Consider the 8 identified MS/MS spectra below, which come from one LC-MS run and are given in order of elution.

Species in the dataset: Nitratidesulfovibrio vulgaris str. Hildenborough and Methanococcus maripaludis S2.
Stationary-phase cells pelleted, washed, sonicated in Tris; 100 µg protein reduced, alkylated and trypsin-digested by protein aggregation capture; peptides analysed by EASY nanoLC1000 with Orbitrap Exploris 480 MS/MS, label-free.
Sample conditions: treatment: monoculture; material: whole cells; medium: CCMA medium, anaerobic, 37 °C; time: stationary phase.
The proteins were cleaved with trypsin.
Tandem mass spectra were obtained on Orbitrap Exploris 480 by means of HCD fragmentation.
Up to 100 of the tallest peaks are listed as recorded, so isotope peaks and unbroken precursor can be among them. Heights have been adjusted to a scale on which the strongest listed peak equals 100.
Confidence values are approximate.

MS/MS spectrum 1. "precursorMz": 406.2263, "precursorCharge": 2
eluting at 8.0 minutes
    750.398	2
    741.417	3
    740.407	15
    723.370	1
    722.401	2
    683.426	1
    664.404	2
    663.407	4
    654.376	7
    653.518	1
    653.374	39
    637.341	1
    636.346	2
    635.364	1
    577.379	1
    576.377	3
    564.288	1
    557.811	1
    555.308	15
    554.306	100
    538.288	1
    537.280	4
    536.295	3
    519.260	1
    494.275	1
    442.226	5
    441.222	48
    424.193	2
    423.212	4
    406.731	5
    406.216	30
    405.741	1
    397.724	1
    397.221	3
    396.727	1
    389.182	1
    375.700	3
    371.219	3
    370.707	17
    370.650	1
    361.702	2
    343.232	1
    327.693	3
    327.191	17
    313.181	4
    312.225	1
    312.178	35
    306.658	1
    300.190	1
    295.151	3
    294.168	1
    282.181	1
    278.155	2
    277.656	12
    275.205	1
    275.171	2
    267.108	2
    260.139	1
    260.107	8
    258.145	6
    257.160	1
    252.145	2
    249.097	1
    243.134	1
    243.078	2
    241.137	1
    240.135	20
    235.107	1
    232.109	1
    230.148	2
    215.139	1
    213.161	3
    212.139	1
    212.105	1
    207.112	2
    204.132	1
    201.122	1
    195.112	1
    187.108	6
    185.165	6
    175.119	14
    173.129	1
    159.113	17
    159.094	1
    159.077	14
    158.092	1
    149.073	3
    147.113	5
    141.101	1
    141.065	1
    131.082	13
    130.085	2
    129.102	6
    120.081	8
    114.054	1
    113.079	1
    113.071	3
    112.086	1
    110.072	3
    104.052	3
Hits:
- ASVLEHR (99%)
Marked peaks: 110.072: Imm-H; 112.086: Imm-R-NH3; 131.082: a2; 141.065: b2-H2O; 158.092: y1-NH3; 159.077: b2; 159.113: int(SV-CO); 175.119: y1; 185.165: int(VL-CO); 187.108: int(SV); 213.161: int(VL); 215.139: int(LE-CO); 230.148: a3; 240.135: b3-H2O; 241.137: b3-H2O 13C; 243.134: int(LE); 249.097: int(EH-H2O); 258.145: b3; 267.108: int(EH); 277.656: y4(2+); 282.181: int(SVL-H2O); 294.168: y2-H2O; 295.151: y2-NH3; 300.190: int(SVL); 312.178: y2; 313.181: y2 13C; 327.191: y5(2+); 327.693: y5(2+) 13C; 361.702: y6-H2O(2+); 370.707: y6(2+); 397.221: p-H2O(2+); 397.724: p-H2O(2+) 13C; 423.212: y3-H2O; 424.193: y3-NH3; 441.222: y3; 442.226: y3 13C; 536.295: y4-H2O; 537.280: y4-NH3; 538.288: y4-NH3 13C; 554.306: y4; 555.308: y4 13C; 635.364: y5-H2O; 636.346: y5-NH3; 653.374: y5; 654.376: y5 13C; 722.401: y6-H2O; 740.407: y6; 741.417: y6 13C

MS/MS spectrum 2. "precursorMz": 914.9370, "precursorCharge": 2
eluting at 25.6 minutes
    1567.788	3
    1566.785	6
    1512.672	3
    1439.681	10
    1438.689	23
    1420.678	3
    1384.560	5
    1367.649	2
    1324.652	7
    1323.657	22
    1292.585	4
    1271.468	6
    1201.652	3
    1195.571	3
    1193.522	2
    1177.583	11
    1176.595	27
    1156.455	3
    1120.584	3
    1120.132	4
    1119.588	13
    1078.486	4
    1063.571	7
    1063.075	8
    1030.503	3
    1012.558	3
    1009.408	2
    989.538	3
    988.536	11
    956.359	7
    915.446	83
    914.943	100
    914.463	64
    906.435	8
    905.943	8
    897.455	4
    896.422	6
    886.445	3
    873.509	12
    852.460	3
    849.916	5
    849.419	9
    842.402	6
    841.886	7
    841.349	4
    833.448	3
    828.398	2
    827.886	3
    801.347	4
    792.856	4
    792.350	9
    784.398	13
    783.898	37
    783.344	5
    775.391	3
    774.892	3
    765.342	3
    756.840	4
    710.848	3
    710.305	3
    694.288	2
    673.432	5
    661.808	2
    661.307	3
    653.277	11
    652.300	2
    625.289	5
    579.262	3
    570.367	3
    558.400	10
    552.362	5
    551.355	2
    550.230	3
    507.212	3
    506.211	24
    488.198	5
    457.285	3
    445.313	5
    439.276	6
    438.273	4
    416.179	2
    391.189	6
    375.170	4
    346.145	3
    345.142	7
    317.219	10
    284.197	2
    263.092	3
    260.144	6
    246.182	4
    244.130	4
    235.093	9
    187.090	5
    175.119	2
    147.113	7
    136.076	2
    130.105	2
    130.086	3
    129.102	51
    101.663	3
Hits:
- MMKDFGMDAEDLKAVK (99%)
Marked peaks: 129.102: y1-H2O; 130.086: y1-NH3; 130.105: y1-H2O 13C; 147.113: y1; 235.093: a2; 244.130: int(KD); 246.182: y2; 260.144: int(MK); 263.092: b2; 317.219: y3; 375.170: int(MKD); 391.189: b3; 445.313: y4; 488.198: b4-H2O; 506.211: b4; 507.212: b4 13C; 558.400: y5; 625.289: a5; 653.277: b5; 673.432: y6; 710.305: b6; 710.848: y13-H2O(2+); 756.840: b13(2+); 774.892: y14-H2O(2+); 775.391: y14-H2O(2+) 13C; 783.344: b14-H2O(2+); 783.898: y14(2+); 784.398: y14(2+) 13C; 792.350: b14(2+); 792.856: b14(2+) 13C; 841.349: b7; 841.886: b15(2+); 849.419: y15(2+); 849.916: y15(2+) 13C; 873.509: y8; 905.943: p-H2O(2+); 914.943: p(2+); 915.446: p(2+) 13C; 956.359: b8; 988.536: y9; 989.538: y9 13C; 1009.408: b9-H2O; 1119.588: y10; 1120.584: y10 13C; 1156.455: b10; 1176.595: y11; 1271.468: b11; 1323.657: y12; 1324.652: y12 13C; 1384.560: b12; 1420.678: y13-H2O; 1438.689: y13; 1439.681: y13 13C; 1512.672: b13; 1566.785: y14; 1567.788: y14 13C

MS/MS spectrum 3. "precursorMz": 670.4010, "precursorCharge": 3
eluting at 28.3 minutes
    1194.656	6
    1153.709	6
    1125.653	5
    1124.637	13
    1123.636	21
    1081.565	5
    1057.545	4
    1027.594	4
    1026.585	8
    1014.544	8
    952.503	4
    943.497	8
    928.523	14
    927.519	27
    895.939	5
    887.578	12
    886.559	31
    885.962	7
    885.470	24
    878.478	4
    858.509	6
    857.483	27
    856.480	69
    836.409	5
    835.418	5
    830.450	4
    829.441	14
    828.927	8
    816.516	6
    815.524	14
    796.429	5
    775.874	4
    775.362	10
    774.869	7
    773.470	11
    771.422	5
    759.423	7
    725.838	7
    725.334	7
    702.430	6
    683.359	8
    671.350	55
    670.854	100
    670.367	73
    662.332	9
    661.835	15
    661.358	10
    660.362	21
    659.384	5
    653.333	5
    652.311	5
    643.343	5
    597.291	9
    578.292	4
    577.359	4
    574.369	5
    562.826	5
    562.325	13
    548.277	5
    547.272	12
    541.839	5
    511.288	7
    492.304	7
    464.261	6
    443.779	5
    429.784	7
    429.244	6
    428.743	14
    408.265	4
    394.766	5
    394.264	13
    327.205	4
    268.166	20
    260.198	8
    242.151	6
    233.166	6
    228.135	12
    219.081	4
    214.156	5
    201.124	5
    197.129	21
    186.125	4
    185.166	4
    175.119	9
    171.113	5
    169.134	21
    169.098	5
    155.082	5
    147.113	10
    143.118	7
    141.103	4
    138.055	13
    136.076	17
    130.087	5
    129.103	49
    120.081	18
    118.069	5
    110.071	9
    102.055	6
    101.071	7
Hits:
- KVKFAAGIAPVAPVIGDDLK (99%)
Marked peaks: 120.081: Imm-F; 129.103: y1-H2O; 130.087: y1-NH3; 147.113: y1; 242.151: int(AGI); 260.198: y2; 268.166: int(APV); 408.265: b8(2+); 428.743: y8(2+); 429.244: y8(2+) 13C; 443.779: b9(2+); 464.261: y9(2+); 492.304: b10(2+); 541.839: b11(2+); 547.272: y5; 548.277: y5 13C; 562.325: y11(2+); 562.826: y11(2+) 13C; 574.369: b5; 577.359: b12(2+); 597.291: int(PVIGDD); 660.362: y6; 702.430: b7; 759.423: y7; 815.524: b8; 856.480: y8; 857.483: y8 13C; 886.559: b9; 927.519: y9; 928.523: y9 13C; 1026.585: y10; 1027.594: y10 13C; 1123.636: y11; 1124.637: y11 13C; 1153.709: b12; 1194.656: y12

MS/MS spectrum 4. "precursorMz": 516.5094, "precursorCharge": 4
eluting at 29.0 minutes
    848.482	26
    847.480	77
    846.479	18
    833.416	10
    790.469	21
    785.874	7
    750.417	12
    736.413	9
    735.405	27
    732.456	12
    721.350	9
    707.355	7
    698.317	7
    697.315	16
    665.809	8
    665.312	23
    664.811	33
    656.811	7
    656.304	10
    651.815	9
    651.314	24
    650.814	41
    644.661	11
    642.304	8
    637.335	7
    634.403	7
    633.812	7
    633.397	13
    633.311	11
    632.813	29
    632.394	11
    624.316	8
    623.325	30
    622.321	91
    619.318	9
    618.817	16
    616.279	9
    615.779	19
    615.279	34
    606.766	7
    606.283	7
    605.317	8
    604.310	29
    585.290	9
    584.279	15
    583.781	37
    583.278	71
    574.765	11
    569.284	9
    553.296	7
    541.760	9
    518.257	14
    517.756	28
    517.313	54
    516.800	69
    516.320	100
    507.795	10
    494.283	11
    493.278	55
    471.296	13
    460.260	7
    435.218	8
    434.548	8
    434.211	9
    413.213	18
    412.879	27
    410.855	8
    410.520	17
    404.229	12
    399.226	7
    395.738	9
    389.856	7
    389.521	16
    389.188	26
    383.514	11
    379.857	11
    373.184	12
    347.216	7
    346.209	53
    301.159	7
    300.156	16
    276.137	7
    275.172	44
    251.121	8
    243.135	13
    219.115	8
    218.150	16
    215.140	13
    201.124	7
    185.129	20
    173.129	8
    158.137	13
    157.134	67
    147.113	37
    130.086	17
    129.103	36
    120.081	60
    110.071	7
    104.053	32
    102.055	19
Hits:
- MFRFDKEQM(ox)VIEFAGAK (99%)
Marked peaks: 102.055: Imm-E; 104.053: Imm-M; 120.081: Imm-F; 129.103: y1-H2O; 130.086: y1-NH3; 147.113: y1; 201.124: y2-NH3; 215.140: int(IE-CO); 218.150: y2; 219.115: int(FA); 243.135: int(IE); 251.121: a2; 275.172: y3; 276.137: int(FAG); 346.209: y4; 347.216: y4 13C; 410.520: b9(3+); 410.855: b9(3+) 13C; 493.278: y5; 494.283: y5 13C; 541.760: b8(2+); 604.310: y6-H2O; 605.317: y6-H2O 13C; 606.766: b9-NH3(2+); 615.279: b9(2+); 615.779: b9(2+) 13C; 616.279: b9(2+) 13C2; 622.321: y6; 623.325: y6 13C; 644.661: y16(3+); 656.304: b10-NH3(2+); 656.811: b10-NH3(2+) 13C; 664.811: b10(2+); 665.312: b10(2+) 13C; 665.809: b10(2+) 13C2; 697.315: b5; 698.317: b5 13C; 721.350: b11(2+); 735.405: y7; 736.413: y7 13C; 785.874: b12(2+)

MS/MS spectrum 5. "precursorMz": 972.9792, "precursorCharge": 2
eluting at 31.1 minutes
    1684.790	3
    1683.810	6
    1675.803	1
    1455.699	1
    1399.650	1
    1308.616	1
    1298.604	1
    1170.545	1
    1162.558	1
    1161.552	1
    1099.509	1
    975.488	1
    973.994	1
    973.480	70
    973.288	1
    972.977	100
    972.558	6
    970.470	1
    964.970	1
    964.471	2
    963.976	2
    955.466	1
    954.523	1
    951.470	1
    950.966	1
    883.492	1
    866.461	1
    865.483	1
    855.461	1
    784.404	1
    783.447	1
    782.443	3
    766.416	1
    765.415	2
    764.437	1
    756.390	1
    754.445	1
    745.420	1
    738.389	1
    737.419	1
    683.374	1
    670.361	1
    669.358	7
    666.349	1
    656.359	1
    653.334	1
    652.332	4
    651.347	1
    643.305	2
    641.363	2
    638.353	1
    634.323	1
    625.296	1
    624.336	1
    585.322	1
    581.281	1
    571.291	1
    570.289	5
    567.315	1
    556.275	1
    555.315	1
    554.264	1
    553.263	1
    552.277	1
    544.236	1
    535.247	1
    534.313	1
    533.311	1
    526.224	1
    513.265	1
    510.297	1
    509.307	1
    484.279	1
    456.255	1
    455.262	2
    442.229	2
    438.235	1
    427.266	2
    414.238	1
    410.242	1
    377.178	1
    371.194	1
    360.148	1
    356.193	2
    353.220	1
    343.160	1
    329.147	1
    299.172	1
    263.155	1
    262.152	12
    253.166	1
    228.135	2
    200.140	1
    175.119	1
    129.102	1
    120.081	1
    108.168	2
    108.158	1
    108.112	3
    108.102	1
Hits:
- LREFTQAEGEFFIDSR (99%)
Marked peaks: 120.081: Imm-F; 175.119: y1; 253.166: b2-NH3; 262.152: y2; 263.155: y2 13C; 329.147: int(QAE); 360.148: y3-NH3; 377.178: y3; 581.281: b10(2+); 784.404: y6; 963.976: p-H2O(2+); 964.471: p-H2O(2+) 13C; 964.970: p-H2O(2+) 13C2; 970.470: y8; 972.977: p(2+); 973.480: p(2+) 13C; 975.488: b8; 1099.509: y9; 1161.552: b10; 1162.558: b10 13C; 1170.545: y10; 1298.604: y11; 1308.616: b11; 1399.650: y12; 1455.699: b12; 1683.810: b14

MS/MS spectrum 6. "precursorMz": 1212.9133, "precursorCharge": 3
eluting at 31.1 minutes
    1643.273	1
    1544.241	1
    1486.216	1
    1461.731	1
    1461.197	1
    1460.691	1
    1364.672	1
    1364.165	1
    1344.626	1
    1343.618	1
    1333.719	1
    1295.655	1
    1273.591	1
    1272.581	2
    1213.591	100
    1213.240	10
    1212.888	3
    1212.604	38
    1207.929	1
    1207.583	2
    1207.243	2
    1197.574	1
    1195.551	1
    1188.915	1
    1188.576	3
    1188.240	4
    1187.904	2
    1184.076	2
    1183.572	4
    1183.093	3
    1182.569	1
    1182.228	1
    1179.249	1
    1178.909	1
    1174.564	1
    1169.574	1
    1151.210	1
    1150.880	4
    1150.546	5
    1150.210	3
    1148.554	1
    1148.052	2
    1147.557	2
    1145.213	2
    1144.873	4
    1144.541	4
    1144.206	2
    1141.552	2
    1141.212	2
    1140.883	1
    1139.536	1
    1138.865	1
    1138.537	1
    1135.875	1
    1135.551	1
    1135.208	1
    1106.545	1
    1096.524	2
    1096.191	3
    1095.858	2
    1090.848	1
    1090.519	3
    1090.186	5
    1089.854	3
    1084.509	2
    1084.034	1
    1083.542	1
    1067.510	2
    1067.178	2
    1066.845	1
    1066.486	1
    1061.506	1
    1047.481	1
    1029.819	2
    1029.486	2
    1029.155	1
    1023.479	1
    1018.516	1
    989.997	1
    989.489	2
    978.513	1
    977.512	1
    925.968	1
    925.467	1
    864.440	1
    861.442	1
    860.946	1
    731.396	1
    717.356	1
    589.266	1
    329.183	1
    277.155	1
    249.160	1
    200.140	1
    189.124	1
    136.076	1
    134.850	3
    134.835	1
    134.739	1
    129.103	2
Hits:
- AKEMEKFIEKVQMQEQGMQAPQHQDDLSYIG (99%)
Marked peaks: 136.076: Imm-Y; 189.124: y2; 200.140: b2; 249.160: int(YI-CO); 277.155: int(YI); 329.183: b3; 589.266: b5; 717.356: b6; 731.396: b12(2+); 860.946: b14(2+); 861.442: b14(2+) 13C; 864.440: b7; 925.467: b15(2+); 925.968: b15(2+) 13C; 977.512: b8; 978.513: b8 13C; 989.489: b16(2+); 989.997: b16(2+) 13C; 1047.481: y9; 1083.542: b18(2+); 1084.034: b18(2+) 13C; 1106.545: b9; 1138.537: b19-H2O(2+); 1147.557: b19(2+); 1148.052: b19(2+) 13C; 1148.554: b19(2+) 13C2; 1174.564: b20-NH3(2+); 1183.093: b20(2+); 1207.243: p-NH3(3+); 1207.583: p-NH3(3+) 13C; 1272.581: y11; 1273.591: y11 13C; 1333.719: b11; 1343.618: y12; 1344.626: y12 13C; 1364.165: b23(2+); 1364.672: b23(2+) 13C; 1460.691: y25(2+); 1461.197: y25(2+) 13C; 1643.273: b28(2+)

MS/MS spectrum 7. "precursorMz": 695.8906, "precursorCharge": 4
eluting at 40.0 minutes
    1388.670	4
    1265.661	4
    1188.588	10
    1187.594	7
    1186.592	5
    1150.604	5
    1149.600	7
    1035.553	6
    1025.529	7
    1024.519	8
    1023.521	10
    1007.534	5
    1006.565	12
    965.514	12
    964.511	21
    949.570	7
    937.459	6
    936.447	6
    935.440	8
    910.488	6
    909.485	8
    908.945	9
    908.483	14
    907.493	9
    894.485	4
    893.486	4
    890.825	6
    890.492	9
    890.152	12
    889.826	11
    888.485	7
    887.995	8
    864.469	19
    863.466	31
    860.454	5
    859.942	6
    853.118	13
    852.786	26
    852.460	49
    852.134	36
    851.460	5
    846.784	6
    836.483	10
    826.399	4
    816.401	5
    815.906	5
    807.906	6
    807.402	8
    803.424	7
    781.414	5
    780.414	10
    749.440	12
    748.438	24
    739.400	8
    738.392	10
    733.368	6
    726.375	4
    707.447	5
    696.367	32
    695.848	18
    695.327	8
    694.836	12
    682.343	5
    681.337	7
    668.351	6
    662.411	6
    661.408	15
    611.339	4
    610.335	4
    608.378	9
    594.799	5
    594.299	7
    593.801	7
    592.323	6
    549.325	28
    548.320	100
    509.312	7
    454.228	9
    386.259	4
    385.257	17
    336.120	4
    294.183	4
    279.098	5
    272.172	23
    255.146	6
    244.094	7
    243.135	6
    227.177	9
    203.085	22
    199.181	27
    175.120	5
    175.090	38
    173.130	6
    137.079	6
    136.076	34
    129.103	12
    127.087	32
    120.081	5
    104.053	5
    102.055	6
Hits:
- IIFYRVDVPENKDEILEVVSKFK (99%)
Marked peaks: 102.055: Imm-E; 120.081: Imm-F; 129.103: y1-H2O; 136.076: Imm-Y; 137.079: Imm-Y 13C; 199.181: a2; 227.177: b2; 294.183: y2; 509.312: y4; 592.323: y15(3+); 608.378: y5; 707.447: y6; 836.483: y7; 852.134: y21(3+); 859.942: b14(2+); 887.995: y15(2+); 889.826: y22(3+); 907.493: b7; 949.570: y8; 964.511: b16-NH3(2+); 1006.565: b8; 1035.553: y18-H2O(2+)
Another precursor seems to contribute: AMYDGIQRPLNEIENATDSIYIPR, 4+, precursor 695.60. Ions: 175.120: y1; 203.085: b2; 272.172: y2; 385.257: y3; 548.320: y4; 661.408: y5; 748.438: y6; 863.466: y7; 935.440: b8; 1149.600: y10; 1388.670: b12

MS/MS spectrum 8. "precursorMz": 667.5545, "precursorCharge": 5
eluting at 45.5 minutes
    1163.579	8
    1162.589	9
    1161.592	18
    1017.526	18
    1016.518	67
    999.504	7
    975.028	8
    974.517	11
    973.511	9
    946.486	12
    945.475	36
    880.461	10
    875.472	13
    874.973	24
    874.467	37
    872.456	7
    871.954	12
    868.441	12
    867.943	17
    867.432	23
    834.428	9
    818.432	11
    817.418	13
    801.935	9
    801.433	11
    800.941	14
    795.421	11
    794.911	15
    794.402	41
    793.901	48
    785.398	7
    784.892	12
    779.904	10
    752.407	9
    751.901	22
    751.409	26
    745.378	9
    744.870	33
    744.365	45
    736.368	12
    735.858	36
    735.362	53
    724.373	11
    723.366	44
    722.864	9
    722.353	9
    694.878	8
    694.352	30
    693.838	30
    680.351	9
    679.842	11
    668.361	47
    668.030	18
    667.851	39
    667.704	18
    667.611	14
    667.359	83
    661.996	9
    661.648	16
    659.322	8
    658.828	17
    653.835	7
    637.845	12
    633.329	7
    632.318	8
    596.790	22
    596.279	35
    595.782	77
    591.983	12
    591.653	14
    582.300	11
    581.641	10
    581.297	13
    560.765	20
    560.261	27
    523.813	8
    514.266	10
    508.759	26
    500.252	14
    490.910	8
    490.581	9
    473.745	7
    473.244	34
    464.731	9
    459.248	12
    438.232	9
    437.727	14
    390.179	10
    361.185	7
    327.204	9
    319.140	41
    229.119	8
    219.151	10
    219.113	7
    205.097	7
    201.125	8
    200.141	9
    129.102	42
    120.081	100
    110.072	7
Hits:
- RYGLRNDEDAPVTVFVNLISTHIPYTSAGK (90%)
Marked peaks: 110.072: Imm-H; 120.081: Imm-F; 129.102: y1-H2O; 201.125: int(VT); 327.204: int(VNL); 361.185: int(FVN); 473.244: b4-NH3; 560.261: b9(2+); 560.765: b9(2+) 13C; 581.297: y11(2+); 595.782: b10(2+); 596.279: b10(2+) 13C; 637.845: y12(2+); 693.838: b12(2+); 723.366: y7; 724.373: y7 13C; 735.362: b13-H2O(2+); 735.858: b13-H2O(2+) 13C; 744.365: b13(2+); 744.870: b13(2+) 13C; 745.378: b13(2+) 13C2; 751.409: y14(2+); 784.892: b14-H2O(2+); 785.398: b14-H2O(2+) 13C; 793.901: b14(2+); 794.402: b14(2+) 13C; 794.911: b14(2+) 13C2; 800.941: y15(2+); 818.432: y8-H2O; 867.432: b15(2+); 874.467: y16(2+); 874.973: y16(2+) 13C; 875.472: y16(2+) 13C2; 973.511: y9; 974.517: y18(2+); 1161.592: y11; 1162.589: y11 13C